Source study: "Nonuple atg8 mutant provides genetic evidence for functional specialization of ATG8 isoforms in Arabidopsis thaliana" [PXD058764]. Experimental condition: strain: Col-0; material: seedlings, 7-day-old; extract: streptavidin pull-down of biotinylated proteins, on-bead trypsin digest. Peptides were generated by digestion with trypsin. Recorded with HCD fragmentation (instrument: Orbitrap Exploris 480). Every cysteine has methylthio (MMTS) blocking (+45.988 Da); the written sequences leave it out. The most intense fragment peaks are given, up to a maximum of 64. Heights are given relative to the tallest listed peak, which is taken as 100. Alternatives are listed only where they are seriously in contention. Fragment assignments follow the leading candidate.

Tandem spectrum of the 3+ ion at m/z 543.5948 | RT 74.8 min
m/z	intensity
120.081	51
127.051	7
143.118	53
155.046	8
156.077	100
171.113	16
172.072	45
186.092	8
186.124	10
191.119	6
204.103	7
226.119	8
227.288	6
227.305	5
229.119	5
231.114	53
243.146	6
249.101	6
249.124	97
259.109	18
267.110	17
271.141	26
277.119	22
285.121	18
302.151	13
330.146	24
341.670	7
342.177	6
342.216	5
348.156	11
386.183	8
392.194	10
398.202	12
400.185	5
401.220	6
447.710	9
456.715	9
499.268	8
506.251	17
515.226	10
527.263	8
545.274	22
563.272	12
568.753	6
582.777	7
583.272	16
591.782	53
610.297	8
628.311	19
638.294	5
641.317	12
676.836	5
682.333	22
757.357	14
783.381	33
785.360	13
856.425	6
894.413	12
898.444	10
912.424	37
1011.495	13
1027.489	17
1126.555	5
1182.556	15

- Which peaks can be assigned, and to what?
  156.08 [y1], 285.12 [y2], 398.20 [y3], 545.27 [y4], 682.33 [y5], 341.67 [y5^2], 783.38 [y6], 392.19 [y6^2], 912.42 [y7], 456.72 [y7^2], 1011.50 [y8], 506.25 [y8^2], 563.27 [y9^2], 1182.56 [y10], 591.78 [y10^2], 641.32 [y11^2], 676.84 [y12^2], 277.12 [b2], 348.16 [b3], 267.11 [y2-H2O], 527.26 [y4-H2O], 894.41 [y7-H2O], 447.71 [y7-H2O^2], 582.78 [y10-H2O^2], 583.27 [y10-NH3^2], 259.11 [b2-H2O], 330.15 [b3-H2O], 249.12 [a2], 143.12 [internal-AV-CO], 171.11 [internal-AV], 172.07 [internal-GN], 229.12 [internal-VE], 271.14 [internal-VGN], 342.18 [internal-AVGN], 386.18 [internal-THF], 400.19 [internal-GNVE], 499.27 [internal-THFI], 515.23 [internal-ETHF], 120.08 [imm(F)]

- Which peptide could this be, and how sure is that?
  1. EFAVGNVETHFIEH (very high)

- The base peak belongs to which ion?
  m/z 156.077 is y1: the last residue (H), charge 1+.

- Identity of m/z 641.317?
  For m/z 641.317, the assignment is y11^2: the last 11 residues (VGNVETHFIEH), charge 2+.

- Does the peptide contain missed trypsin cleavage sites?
  The peptide contains none.

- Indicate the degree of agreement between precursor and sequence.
  We calculate m/z 543.5950, so the error is -0.3 ppm.